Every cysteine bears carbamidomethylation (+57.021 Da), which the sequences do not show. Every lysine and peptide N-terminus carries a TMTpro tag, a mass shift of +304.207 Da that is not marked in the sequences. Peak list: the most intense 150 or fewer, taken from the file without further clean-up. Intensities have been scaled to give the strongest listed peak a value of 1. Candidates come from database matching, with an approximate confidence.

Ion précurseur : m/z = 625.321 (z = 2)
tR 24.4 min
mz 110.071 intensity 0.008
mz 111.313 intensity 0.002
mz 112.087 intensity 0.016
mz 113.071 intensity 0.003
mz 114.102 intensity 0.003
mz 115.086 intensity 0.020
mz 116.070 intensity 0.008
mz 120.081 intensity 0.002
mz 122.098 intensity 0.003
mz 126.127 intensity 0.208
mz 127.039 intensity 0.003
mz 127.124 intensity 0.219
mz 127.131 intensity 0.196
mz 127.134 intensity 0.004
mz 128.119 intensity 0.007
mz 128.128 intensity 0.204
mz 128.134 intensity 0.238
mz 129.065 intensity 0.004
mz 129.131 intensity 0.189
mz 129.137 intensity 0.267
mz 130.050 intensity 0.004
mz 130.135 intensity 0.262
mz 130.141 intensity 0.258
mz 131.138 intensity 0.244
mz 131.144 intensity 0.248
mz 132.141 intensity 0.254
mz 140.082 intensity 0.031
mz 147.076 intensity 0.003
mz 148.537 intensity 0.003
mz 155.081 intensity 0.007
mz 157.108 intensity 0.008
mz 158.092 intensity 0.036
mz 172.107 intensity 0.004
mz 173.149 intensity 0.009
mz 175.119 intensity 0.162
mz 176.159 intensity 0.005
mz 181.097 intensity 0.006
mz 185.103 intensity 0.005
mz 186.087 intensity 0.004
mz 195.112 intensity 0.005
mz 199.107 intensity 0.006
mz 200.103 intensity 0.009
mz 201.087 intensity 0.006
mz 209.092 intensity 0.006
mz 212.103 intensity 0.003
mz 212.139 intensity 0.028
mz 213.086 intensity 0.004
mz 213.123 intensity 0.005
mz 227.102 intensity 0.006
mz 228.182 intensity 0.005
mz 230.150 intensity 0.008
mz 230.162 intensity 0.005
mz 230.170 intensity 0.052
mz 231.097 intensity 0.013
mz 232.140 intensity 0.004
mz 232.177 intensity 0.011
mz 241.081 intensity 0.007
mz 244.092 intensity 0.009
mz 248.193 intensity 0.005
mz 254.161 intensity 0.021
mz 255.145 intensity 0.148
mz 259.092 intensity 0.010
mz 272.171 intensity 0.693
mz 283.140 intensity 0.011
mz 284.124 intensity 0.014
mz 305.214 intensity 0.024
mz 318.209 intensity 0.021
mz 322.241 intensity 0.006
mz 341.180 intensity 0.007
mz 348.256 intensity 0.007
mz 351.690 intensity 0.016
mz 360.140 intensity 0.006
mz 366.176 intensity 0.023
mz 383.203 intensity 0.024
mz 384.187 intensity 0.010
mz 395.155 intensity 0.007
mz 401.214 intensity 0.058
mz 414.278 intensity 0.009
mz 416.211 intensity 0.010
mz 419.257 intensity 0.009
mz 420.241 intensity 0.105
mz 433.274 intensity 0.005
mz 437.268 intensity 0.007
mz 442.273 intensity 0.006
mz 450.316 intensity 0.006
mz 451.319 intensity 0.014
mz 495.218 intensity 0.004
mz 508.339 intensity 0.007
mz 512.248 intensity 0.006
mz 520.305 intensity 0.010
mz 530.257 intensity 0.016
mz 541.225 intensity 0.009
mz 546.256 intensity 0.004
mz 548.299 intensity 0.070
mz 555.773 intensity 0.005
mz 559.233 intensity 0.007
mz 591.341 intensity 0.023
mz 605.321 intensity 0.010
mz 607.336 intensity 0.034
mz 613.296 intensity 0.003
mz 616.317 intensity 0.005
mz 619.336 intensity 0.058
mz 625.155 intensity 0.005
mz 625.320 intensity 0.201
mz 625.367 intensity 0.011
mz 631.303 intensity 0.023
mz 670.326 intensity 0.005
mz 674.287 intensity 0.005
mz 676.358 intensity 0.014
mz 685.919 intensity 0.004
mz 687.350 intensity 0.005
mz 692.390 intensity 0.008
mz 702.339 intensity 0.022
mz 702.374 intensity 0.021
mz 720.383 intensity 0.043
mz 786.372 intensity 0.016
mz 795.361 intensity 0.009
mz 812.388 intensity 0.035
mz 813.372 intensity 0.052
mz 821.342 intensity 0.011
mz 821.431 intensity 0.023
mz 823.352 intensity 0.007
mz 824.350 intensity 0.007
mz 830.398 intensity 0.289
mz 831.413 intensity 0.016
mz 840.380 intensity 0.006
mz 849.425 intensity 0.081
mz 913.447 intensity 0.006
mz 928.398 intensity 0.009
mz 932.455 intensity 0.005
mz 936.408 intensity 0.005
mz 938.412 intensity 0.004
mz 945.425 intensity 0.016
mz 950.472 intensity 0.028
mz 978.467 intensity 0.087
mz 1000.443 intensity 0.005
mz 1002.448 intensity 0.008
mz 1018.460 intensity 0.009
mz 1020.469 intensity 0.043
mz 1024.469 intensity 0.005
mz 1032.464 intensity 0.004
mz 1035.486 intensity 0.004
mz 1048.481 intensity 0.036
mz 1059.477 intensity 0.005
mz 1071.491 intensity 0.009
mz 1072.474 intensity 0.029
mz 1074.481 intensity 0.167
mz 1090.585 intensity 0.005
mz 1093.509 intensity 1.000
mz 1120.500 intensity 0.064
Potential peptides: {"DQATEEPR": "99%"}
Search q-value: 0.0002 | Source protein: FAT atypical cadherin 1 (Fat1, A0A1L1SQU7) | Protein's organism: Mus musculus | Order not shown by the fragments: none
Annotation: y2 = 272.171, y7 = 830.398, reporter = 129.137, reporter = 130.135, reporter = 130.141, reporter = 132.141, reporter = 131.144, reporter = 131.138, reporter = 128.134, reporter = 127.124, reporter = 126.127, reporter = 128.128, precursor 2+ = 625.320, reporter = 127.131, reporter = 129.131, y1 = 175.119, y2-NH3 = 255.145, b1 = 420.241, b6 = 978.467, b5 = 849.425, b2 = 548.299, y3 = 401.214, b3 = 619.336, y7-NH3 = 813.372, b4 = 720.383, y1-NH3 = 158.092, y7-H2O = 812.388, a6 = 950.472, cleaved tag = 305.214, y3-H2O = 383.203, a5 = 821.431, a3 = 591.341, y5 = 631.303, y6 = 702.339, y2-H2O = 254.161, b4-H2O = 702.374, imm. R-NH3 = 112.087, y4 = 530.257, b5-H2O = 831.413, internal TE = 231.097, y3-NH3 = 384.187, a2 = 520.305, internal EE = 259.092, internal QA = 200.103, a4 = 692.390, y1-H2O = 157.108, internal EE-H2O = 241.081, internal TEE = 360.140, internal EP-H2O = 209.092, y4-H2O = 512.248, internal EP-CO = 199.107, internal EP = 227.102, precursor-H2O 2+ = 616.317, internal QA-CO = 172.107, internal TE-H2O = 213.086, reporter = 127.134, y5-H2O = 613.296

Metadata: Taxon: Mus musculus. The sample: material: chondrocytes; extract: total protein (unenriched); fraction: 02. Proteolytic enzyme: trypsin. These spectra were measured on Orbitrap Fusion Lumos.